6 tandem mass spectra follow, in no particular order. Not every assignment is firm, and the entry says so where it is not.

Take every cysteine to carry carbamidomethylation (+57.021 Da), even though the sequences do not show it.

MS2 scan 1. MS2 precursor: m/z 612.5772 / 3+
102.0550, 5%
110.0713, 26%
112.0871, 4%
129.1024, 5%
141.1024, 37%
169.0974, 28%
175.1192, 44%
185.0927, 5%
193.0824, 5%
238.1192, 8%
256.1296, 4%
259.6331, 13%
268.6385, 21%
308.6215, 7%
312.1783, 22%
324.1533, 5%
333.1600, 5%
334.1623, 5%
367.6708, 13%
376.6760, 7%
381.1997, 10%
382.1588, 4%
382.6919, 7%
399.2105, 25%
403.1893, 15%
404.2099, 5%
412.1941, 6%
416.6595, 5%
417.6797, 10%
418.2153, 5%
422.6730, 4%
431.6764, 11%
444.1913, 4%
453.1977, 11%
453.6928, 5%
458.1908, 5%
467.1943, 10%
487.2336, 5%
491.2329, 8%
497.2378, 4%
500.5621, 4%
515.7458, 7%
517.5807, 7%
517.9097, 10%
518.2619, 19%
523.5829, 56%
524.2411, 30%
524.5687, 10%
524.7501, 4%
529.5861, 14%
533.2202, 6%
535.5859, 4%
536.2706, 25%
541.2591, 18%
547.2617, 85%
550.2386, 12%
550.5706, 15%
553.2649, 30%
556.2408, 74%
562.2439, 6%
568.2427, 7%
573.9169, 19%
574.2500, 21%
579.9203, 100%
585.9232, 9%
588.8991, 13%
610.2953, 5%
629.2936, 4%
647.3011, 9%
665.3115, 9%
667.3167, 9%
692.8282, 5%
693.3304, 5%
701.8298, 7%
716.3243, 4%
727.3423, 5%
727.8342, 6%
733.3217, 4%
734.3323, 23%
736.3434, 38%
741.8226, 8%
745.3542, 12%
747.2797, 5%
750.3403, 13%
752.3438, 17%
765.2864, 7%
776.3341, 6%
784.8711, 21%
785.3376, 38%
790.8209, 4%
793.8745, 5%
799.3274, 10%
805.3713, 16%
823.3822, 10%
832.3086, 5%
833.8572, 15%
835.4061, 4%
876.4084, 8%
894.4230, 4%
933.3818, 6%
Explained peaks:
y1: 175.12
y2: 312.18
y3: 399.21
y4: 536.27
y4^2: 268.64
y5: 665.31
y5^2: 333.16
y6: 832.31
y6^2: 416.66
y15^3: 588.90
b2: 169.10
b3: 256.13
b7: 765.29
b8^2: 431.68
b9: 933.38
b9^2: 467.19
y3-H2O: 381.20
y4-H2O: 518.26
y4-H2O^2: 259.63
y5-H2O: 647.30
y5-H2O^2: 324.15
y6-H3PO4: 734.33
y6-H3PO4^2: 367.67
y7-H3PO4: 805.37
y7-H3PO4^2: 403.19
y8-H3PO4: 876.41
y9-H3PO4^2: 487.23
y10-H3PO4^2: 515.75
y13-H3PO4^2: 741.82
y14-H3PO4^2: 785.34
y15-H3PO4^2: 833.86
b3-H2O: 238.12
b6-H3PO4: 610.30
b7-H3PO4: 667.32
b7-H2O: 747.28
b7-H3PO4^2: 334.16
b8-H3PO4^2: 382.69
b8-H2O^2: 422.67
b9-H3PO4: 835.41
b9-H2O^2: 458.19
a2: 141.10
prec-H3PO4^3: 579.92
int PS: 185.09
Imm-E: 102.06
Imm-H: 110.07
Imm-R-NH3: 112.09
Possible identities:
1. APSERS(ph)GPAAS(ph)EHSHR - 75%
2. APS(ph)ERSGPAAS(ph)EHSHR - 25%
Too few site-determining ions to place the modification firmly.
Source protein: Segment polarity protein dishevelled homolog DVL-3 (DVL3, Q92997)

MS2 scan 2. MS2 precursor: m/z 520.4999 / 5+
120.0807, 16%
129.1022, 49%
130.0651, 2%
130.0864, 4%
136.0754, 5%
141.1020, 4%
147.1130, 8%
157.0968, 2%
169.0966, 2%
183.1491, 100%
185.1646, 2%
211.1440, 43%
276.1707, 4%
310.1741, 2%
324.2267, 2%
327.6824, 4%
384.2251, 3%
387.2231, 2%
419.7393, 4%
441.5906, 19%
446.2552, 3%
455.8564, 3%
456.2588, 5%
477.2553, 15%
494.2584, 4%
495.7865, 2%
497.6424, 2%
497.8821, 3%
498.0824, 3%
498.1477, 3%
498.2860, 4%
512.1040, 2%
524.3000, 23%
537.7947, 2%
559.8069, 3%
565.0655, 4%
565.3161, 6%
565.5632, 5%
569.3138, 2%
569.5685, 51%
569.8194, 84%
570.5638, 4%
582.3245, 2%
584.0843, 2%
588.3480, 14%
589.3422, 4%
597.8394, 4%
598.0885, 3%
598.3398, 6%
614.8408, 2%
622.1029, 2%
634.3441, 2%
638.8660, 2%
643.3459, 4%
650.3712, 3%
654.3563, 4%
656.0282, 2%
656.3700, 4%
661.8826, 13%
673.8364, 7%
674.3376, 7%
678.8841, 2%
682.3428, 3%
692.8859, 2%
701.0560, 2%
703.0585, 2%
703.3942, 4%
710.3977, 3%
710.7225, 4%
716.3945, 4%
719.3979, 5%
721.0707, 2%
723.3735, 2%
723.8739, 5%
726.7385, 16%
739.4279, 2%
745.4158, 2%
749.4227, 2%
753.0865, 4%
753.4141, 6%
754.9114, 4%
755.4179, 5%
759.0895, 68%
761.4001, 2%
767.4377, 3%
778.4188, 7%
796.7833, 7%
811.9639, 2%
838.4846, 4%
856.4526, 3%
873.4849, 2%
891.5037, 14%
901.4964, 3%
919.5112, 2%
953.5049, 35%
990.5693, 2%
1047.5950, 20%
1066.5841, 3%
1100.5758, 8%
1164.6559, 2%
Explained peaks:
y1: 147.11
y2: 310.17
y4: 494.26
y6: 778.42
y7: 891.50
y7^2: 446.26
y8: 990.57
y8^2: 495.79
y9: 1047.60
y9^2: 524.30
y10^2: 588.35
y11^2: 661.88
y11^3: 441.59
y12^2: 719.40
y13^2: 754.91
y18^3: 703.06
y19^3: 726.74
y20^3: 759.09
y20^5: 455.86
y21^3: 796.78
y22^5: 497.88
b2: 211.14
b3: 324.23
b12^2: 638.87
y1-H2O: 129.10
y1-NH3: 130.09
y6-NH3: 761.40
y7-H2O: 873.48
b13-H2O^2: 703.39
b14-H2O^2: 767.44
a2: 183.15
prec^4: 650.37
int PA-CO: 141.10
int GV: 157.10
int PA: 169.10
int FK: 276.17
int AERV: 456.26
int PAERVT: 654.36
Imm-F: 120.08
Imm-Y: 136.08
y22^5 iso1: 498.08
y22^5 iso2: 498.29
y13^2 iso1: 755.42
Possible identities:
1. LPLPAERVTLADFKGVLQRPSYK - 99%
PTMs: none; Chemical formula: C120H196N32O32; Backbone bonds with an ion: 16 of 22; Source protein: Segment polarity protein dishevelled homolog DVL-3 (DVL3, Q92997)

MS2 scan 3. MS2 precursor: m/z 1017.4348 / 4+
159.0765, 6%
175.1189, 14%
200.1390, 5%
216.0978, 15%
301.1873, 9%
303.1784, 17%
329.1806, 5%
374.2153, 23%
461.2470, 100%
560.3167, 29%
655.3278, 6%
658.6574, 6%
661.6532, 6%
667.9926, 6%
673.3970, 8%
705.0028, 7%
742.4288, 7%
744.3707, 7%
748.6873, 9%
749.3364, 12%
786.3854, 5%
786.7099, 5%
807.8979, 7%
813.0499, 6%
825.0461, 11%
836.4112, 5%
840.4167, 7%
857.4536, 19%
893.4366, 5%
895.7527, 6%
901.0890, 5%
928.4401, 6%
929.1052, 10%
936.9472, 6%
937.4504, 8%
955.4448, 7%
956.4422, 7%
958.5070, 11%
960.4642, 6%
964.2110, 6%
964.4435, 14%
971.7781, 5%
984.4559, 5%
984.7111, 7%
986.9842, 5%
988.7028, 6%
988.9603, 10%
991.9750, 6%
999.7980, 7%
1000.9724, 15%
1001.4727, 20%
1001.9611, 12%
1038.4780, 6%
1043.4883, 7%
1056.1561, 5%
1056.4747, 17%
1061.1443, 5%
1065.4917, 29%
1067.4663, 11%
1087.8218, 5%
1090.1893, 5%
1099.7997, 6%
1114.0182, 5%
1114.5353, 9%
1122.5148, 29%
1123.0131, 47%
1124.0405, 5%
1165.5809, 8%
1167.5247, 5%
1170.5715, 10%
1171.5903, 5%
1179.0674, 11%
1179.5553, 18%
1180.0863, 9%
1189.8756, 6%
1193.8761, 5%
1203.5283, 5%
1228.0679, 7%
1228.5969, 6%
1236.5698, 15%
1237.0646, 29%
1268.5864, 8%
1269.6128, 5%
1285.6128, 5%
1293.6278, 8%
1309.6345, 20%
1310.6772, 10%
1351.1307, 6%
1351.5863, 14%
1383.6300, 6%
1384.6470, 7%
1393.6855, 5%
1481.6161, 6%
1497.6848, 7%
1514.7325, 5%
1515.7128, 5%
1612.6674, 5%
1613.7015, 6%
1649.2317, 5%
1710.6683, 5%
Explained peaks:
y1: 175.12
y2: 303.18
y3: 374.22
y4: 461.25
y5: 560.32
y6: 673.40
y9: 1056.47
b2: 159.08
b3: 216.10
b4: 329.18
b8: 744.37
b13: 1309.63
b13^2: 655.33
b16^2: 807.90
b17^2: 836.41
b19^2: 893.44
b20^2: 936.95
b21^2: 1000.97
b22^2: 1065.49
b23^2: 1122.51
b23^3: 748.69
b24^2: 1179.07
b24^3: 786.39
b25^2: 1236.57
b27^3: 901.09
y7-H3PO4: 742.43
y8-H3PO4: 857.45
y9-H3PO4: 958.51
y9-H2O: 1038.48
y10-H2O: 1167.52
y14-H3PO4: 1612.67
b20-NH3^2: 928.44
b21-H2O^2: 991.98
b23-NH3^2: 1114.02
b25-NH3^2: 1228.07
a4: 301.19
b20^2 iso1: 937.45
b21^2 iso1: 1001.47
b23^2 iso1: 1123.01
b25^2 iso1: 1237.06
Possible identities:
1. TGGIGDSRPPSFHPHAGGGSQENLDNDT(ph)ETDS(ph)LVSAQR - 90%
2. TGGIGDSRPPSFHPHAGGGSQENLDNDTET(ph)DS(ph)LVSAQR - 5%
Too few site-determining ions to place the modification firmly.
PTMs: phosphorylation on T28 and phosphorylation on S32; Chemical formula: C160H250N52O69P2; Backbone bonds with an ion: 22 of 37; Source protein: Segment polarity protein dishevelled homolog DVL-3 (DVL3, Q92997)

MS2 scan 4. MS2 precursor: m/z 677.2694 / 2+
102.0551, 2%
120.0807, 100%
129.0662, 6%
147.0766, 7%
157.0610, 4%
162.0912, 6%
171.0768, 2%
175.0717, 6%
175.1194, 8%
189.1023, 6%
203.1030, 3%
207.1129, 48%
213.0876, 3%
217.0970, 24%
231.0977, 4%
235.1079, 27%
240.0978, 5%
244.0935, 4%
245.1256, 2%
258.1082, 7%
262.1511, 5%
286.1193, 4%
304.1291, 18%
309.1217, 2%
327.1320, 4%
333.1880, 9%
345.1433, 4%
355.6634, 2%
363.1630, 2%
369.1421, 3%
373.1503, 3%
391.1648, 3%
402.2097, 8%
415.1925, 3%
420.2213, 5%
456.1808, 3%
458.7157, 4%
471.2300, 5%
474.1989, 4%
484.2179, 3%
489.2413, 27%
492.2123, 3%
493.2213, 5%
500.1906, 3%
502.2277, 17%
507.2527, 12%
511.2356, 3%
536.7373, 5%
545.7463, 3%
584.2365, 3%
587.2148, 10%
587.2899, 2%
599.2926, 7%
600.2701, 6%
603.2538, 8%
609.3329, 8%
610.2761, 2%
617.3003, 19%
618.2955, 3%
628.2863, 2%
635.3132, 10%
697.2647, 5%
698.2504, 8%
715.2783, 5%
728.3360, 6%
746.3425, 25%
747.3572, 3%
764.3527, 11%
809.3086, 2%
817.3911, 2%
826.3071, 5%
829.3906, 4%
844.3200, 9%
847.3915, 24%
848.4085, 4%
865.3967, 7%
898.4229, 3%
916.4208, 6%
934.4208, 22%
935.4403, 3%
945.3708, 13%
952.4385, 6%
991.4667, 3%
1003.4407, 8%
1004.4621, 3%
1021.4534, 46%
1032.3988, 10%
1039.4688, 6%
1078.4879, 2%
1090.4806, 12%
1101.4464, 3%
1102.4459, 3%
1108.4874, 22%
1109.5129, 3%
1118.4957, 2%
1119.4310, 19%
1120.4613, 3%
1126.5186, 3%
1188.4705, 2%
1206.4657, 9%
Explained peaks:
y1: 175.12
y2: 262.15
y3: 333.19
y4: 500.19
y5: 587.21
y6: 715.28
y7: 844.32
y8: 945.37
y9: 1032.40
y10: 1119.43
y11: 1206.47
b2: 235.11
y2-NH3: 245.13
y4-H3PO4: 402.21
y5-H3PO4: 489.24
y6-H3PO4: 617.30
y6-H2O: 697.26
y6-NH3: 698.25
y7-H3PO4: 746.34
y7-H2O: 826.31
y8-H3PO4: 847.39
y9-H3PO4: 934.42
y10-H3PO4: 1021.45
y10-H3PO4^2: 511.24
y11-H3PO4: 1108.49
b2-H2O: 217.10
b3-H2O: 304.13
b4-H2O: 391.16
b5-H2O: 492.21
a2: 207.11
prec-H3PO4^2: 628.29
int SS-CO: 147.08
int SS-H2O: 157.06
int SS: 175.07
int TE-CO: 203.10
int TE-H2O: 213.09
int TE: 231.10
int EQ-H2O: 240.10
int EQ: 258.11
int EQS-H2O: 327.13
int EQS: 345.14
Imm-E: 102.06
Imm-F: 120.08
Possible identities:
1. FSSSTEQSS(ph)ASR - 80%
2. FSSSTEQS(ph)SASR - 15%
Too few site-determining ions to place the modification firmly.

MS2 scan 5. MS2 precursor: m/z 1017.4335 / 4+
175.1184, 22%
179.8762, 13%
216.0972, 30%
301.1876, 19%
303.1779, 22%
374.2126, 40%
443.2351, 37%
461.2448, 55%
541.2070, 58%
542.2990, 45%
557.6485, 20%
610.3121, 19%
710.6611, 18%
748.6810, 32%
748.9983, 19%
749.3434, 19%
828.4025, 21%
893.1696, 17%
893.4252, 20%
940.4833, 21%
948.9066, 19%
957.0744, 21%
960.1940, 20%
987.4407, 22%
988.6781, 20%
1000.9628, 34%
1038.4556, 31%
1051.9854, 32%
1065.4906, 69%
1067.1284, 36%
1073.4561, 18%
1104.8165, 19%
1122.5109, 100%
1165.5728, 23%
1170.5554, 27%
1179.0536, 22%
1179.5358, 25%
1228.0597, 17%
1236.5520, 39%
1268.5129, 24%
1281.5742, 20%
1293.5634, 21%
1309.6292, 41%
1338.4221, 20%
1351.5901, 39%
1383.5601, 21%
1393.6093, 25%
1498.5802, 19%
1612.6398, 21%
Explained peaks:
y1: 175.12
y2: 303.18
y3: 374.21
y4: 541.21
b3: 216.10
b13: 1309.63
b19^2: 893.43
b21^2: 1000.96
b22^2: 1065.49
b22^3: 710.66
b23^2: 1122.51
b23^3: 748.68
b24^2: 1179.05
b25^2: 1236.55
y4-H3PO4: 443.24
y5-H3PO4: 542.30
y9-H3PO4: 1038.46
y12-H3PO4: 1383.56
y14-H3PO4: 1612.64
b24-NH3^2: 1170.56
b25-NH3^2: 1228.06
Possible identities:
1. TGGIGDSRPPSFHPHAGGGSQENLDNDTET(ph)DSLVS(ph)AQR - 45%
2. TGGIGDSRPPSFHPHAGGGSQENLDNDTETDS(ph)LVS(ph)AQR - 35%
3. other - 20%
Too few site-determining ions to place the modification firmly.

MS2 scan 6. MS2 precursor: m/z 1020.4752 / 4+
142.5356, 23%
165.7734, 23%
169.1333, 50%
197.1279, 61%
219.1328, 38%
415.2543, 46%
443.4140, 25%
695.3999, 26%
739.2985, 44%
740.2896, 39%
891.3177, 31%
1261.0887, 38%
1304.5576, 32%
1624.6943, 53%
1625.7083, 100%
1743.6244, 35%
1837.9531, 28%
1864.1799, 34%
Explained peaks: no assignments
Possible identities: no confident match

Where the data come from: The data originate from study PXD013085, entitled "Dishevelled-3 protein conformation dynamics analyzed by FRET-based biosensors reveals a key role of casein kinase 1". Biological source: Homo sapiens. Proteolysis: trypsin. Fragmentation method: HCD.